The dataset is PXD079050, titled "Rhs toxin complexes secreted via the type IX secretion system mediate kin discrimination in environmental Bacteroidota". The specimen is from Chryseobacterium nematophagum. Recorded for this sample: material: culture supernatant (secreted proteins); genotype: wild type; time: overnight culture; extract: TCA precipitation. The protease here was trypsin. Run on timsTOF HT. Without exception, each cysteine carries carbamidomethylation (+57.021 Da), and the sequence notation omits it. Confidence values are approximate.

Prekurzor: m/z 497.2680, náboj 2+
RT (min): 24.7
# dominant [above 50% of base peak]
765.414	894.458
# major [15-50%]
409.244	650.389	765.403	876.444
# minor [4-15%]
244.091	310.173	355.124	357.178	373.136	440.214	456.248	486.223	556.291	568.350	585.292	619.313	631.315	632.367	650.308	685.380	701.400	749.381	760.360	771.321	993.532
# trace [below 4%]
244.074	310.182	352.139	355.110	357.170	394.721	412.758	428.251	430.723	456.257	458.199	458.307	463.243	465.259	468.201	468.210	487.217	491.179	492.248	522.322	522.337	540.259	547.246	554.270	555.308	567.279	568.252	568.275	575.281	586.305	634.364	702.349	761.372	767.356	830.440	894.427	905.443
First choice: VEDQIVYK - very strong, 99%
Precursor mass error: +3.6 ppm
Backbone bonds with an ion: 6 of 7
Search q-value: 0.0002
Organism: Chryseobacterium nematophagum
Stretches of unproven order: Y7-K8
What each peak is: {"244.09": "int(DQ)", "310.17": "y(2)", "355.12": "int(EDQ-18)", "357.18": "int(DQI)", "373.14": "int(EDQ)", "409.24": "y(3)", "456.25": "int(DQIV)", "486.22": "int(EDQI)", "522.32": "y(4)", "567.28": "b(5)-18", "568.25": "b(5)-17", "585.29": "b(5)", "650.39": "y(5)", "765.41": "y(6)", "876.44": "y(7)-18", "894.46": "y(7)", "993.53": "p"}